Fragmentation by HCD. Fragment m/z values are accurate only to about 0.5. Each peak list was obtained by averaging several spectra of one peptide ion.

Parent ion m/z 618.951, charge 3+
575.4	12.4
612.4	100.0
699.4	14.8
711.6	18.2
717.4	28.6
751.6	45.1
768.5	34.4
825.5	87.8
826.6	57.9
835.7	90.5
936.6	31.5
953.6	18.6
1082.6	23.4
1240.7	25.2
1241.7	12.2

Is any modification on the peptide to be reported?
Modified: yes (carbamidomethylation on C6).

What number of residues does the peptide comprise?
It has 19 residues.

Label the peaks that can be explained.
612.4 -> y6; 711.6 -> y7; 768.5 -> y8; 825.5 -> y9; 953.6 -> y10; 1082.6 -> y11; 1240.7 -> y13; 751.6 -> y15(2+); 835.7 -> y17(2+); 936.6 -> y10-NH3; 1241.7 -> y13 iso1

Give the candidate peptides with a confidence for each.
{"ANPATC[Carbamidomethyl]SAEQGGVVGHDGK": "near certain"}

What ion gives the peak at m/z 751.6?
What appears at m/z 751.6 is y15(2+), namely the last 15 residues (TCSAEQGGVVGHDGK), charge 2+.

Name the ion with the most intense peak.
Peak m/z 612.4 -> y6: the last 6 residues (VGHDGK), charge 1+.

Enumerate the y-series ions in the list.
y6, y7, y8, y9, y10, y11, y13, y15 and y17.